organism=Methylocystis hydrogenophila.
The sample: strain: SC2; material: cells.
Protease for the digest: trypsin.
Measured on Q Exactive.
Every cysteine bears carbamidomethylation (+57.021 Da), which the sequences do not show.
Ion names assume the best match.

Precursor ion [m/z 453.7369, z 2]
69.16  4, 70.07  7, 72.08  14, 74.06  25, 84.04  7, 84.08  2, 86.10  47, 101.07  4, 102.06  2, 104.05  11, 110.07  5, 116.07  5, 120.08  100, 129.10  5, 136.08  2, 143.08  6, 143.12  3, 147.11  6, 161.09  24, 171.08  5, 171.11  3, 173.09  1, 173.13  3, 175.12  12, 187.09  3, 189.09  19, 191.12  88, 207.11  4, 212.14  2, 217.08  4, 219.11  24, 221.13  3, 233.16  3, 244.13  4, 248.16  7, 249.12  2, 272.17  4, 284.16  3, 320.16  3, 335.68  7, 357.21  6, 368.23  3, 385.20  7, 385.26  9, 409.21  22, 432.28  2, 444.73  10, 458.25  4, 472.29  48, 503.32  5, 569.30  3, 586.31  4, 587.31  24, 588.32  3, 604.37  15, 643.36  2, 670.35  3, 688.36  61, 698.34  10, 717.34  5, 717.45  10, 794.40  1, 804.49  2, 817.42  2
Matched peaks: 120.08 [Imm-F], 191.12 [a(2)], 688.36 [y(6)], 472.29 [y(4)], 86.10 [Imm-L/I], 74.06 [Imm-T], 219.11 [b(2)], 587.31 [y(5)], 409.21 [y(7)-18^2], 175.12 [y(1)], 444.73 [parent-18^2], 385.26 [y(3)], 70.07 [Imm-P], 335.68 [y(6)-18^2], 217.08 [internal TD], 368.23 [y(3)-17], 221.13 [internal FT-28], 320.16 [b(3)], 670.35 [y(6)-18], 817.42 [y(7)-18], 249.12 [internal FT]
ID: AFTDSPLR
Reliability: confident
PTMs: none
Theoretical neutral mass: 905.4607 Da
Precursor error: -1.6 ppm
Bond coverage: 5 of 7
Neutral mass: 905.459 Da
Order not fixed by the main ion series: A1-F2, P6-L7
Likely co-fragmented peptide: TSLTAAITK/2 at m/z 453.27, with 147.11 [y(1)], 189.09 [b(2)], 248.16 [y(2)], 432.28 [y(4)], 503.32 [y(5)], 604.37 [y(6)], 717.45 [y(7)], 804.49 [y(8)]